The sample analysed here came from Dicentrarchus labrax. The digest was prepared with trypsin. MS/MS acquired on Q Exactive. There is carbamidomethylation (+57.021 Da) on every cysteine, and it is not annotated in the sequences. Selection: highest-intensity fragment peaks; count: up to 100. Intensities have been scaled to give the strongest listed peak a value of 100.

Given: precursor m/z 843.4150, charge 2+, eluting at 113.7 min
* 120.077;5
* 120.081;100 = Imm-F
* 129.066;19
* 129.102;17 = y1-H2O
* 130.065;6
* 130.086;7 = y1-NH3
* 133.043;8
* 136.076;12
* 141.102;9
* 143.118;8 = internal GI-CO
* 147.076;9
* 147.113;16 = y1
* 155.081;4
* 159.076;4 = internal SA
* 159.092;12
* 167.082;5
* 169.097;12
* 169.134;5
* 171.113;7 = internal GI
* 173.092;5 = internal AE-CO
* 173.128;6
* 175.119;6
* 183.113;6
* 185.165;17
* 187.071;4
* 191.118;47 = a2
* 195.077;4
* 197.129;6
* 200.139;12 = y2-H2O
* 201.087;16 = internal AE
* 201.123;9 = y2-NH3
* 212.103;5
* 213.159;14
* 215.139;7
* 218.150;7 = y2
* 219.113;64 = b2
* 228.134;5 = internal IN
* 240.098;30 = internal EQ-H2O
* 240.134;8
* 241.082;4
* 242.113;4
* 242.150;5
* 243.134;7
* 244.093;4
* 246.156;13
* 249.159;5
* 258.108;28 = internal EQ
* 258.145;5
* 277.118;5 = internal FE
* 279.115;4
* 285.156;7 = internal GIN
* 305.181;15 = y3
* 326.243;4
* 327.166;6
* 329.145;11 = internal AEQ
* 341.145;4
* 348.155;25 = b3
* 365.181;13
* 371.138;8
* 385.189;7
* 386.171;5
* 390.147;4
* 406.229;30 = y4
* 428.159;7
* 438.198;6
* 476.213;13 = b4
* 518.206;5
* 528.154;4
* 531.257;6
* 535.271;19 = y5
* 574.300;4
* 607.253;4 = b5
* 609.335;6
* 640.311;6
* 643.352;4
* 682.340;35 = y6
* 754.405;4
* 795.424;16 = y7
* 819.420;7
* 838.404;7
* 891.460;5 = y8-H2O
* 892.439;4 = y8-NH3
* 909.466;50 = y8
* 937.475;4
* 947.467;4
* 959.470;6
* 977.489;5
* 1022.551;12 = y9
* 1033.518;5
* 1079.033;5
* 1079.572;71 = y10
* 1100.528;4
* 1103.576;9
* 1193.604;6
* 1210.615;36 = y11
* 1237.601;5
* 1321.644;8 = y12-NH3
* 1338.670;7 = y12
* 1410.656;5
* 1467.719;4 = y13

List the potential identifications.
1. FAEQMGINLFETSAK | secure, 99%

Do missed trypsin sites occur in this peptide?
No site was missed.

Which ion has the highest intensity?
Identity of m/z 120.081: Imm-F - the immonium ion of phenylalanine.

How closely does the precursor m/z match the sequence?
That is an error of +1.4 ppm, since the calculated m/z is 843.4138.